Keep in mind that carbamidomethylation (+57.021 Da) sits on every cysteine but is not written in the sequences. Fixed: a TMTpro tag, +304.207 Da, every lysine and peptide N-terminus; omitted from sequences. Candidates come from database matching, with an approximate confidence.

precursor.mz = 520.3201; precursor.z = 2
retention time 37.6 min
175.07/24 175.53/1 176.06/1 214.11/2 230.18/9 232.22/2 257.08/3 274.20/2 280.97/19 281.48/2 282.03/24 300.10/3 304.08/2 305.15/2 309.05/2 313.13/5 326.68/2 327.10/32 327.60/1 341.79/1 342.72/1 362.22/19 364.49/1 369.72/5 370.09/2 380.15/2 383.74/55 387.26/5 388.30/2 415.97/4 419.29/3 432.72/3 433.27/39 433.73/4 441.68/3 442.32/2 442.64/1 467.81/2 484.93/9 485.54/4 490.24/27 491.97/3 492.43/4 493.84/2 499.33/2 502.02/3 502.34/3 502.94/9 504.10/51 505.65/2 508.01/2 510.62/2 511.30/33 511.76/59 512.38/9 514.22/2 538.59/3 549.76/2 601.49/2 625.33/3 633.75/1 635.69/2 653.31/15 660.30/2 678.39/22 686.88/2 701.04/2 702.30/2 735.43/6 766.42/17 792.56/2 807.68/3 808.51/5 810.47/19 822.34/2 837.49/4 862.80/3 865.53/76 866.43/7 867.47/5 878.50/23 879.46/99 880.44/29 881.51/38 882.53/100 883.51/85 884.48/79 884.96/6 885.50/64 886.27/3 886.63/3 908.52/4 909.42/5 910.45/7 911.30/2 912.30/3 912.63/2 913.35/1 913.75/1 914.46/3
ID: GPGHLVR [70%]
Observed mass: 1038.626 Da
Annotated peaks:
175.07 y1 +R
274.20 y2 +V
387.26 y3 +L
678.39 y6 +PGH
362.22 b1 +G
653.31 b4 +PGH
766.42 b5 +L
383.74 b5 2+
865.53 b6 +V
433.27 b6 2+
625.33 a4
837.49 a6
511.76 precursor-H2O 2+
866.43 b6 M+1

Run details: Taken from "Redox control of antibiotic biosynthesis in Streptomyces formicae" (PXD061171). Sample origin: Streptomyces formicae. The sample: material: whole-cell biomass; medium: SFM agar; time: 5 days growth. Protease: trypsin. For these measurements the instrument was Orbitrap Eclipse and fragmentation was done by CID. The fragment scans are low resolution (about ±0.5 m/z).